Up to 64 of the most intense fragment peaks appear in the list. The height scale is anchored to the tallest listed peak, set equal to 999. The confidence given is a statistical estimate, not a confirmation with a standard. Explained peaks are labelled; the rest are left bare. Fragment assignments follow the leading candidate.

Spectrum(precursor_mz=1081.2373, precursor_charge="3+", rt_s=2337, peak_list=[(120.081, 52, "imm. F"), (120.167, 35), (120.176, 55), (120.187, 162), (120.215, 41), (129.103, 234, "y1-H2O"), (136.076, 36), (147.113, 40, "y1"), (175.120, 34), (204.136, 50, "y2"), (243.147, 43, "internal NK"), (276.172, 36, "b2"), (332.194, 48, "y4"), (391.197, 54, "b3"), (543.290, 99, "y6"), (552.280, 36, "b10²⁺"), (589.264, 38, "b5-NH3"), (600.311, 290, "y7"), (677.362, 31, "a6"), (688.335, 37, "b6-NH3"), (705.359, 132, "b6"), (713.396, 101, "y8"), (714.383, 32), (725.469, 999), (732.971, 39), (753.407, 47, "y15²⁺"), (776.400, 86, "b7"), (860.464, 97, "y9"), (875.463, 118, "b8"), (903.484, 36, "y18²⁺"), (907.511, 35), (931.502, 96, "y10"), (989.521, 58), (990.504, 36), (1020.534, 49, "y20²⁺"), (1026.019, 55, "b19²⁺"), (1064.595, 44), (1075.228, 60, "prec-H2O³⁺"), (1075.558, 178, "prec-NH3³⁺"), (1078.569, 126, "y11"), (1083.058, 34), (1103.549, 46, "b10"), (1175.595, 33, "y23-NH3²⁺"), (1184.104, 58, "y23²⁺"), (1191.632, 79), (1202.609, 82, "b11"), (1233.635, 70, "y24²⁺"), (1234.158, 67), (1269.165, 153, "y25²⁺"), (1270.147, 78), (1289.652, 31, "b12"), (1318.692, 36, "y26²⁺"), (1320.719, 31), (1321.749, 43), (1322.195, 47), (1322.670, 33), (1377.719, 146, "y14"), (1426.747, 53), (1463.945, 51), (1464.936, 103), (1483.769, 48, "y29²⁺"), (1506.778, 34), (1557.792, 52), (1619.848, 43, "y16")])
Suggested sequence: KFDTNVAVNNVSFSVNKGEIFAFLGPNGAGK
Match probability: 90%
Molecular formula: C147H225N39O44
Error: +10.3 ppm
Cleavages seen: 23 of 30
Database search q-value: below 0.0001
Protein's organism: Methanococcus maripaludis
Order not fixed by the main ion series: K1-F2, T4-N5, S14-V15, G18-E19, P26-N27, G28-A29

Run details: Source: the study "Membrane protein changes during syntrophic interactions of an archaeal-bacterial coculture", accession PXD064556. Species in the dataset: Nitratidesulfovibrio vulgaris str. Hildenborough and Methanococcus maripaludis S2. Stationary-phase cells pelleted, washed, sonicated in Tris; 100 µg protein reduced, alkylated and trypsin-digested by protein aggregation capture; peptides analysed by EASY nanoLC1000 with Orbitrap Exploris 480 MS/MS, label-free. The sample: treatment: monoculture; material: whole cells; medium: CCMA medium, anaerobic, 37 °C; time: stationary phase. Digestion protease: trypsin. MS instrument: Orbitrap Exploris 480 | fragmentation: HCD.